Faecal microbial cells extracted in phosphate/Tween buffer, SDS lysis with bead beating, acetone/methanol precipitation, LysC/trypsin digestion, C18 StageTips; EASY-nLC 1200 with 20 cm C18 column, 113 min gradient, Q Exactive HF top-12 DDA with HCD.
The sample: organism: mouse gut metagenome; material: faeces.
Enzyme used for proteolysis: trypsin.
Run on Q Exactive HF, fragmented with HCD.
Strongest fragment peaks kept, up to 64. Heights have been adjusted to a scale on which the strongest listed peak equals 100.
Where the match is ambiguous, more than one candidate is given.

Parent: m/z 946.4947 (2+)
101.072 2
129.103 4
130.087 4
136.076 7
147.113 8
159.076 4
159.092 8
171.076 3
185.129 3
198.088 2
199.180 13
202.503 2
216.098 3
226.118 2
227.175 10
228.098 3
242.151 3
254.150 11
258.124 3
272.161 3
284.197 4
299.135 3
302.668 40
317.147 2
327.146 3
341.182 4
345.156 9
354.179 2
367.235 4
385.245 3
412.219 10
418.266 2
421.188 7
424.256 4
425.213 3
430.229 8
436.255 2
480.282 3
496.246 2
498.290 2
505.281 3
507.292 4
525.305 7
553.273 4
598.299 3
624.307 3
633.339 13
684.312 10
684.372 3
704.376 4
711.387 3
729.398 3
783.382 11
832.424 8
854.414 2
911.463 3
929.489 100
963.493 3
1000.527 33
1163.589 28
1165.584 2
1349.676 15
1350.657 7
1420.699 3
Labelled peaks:
101.072 Imm-Q
129.103 y1-H2O
130.087 y1-NH3
136.076 Imm-Y
147.113 y1
159.076 internal GT
159.092 Imm-W
199.180 a2
226.118 internal APG
227.175 b2
254.150 internal LGT-H2O
258.124 internal AW
272.161 internal LGT
284.197 b3
317.147 internal GTSA
327.146 internal SAW-H2O
345.156 internal SAW
354.179 internal PGAAG
367.235 b4-H2O
385.245 b4
421.188 internal AWY
425.213 internal PGAAGA
505.281 y4
525.305 b6-H2O
633.339 y6
704.376 y7
711.387 b7-H2O
729.398 b7
929.489 y10
963.493 b9
1000.527 y11
1163.589 y12
1349.676 y13
1420.699 y14
First choice: LLGTSAWYAPGAAGAQMVK
Certainty: high
Mods: none
Calculated monoisotopic mass: 1890.9662 Da
Intensity explained: 67%
Backbone bonds with an ion: 12 of 18
Observed mass: 1890.975 Da
Residues the ladder does not order: P10-A12, G14-A15, Q16-V18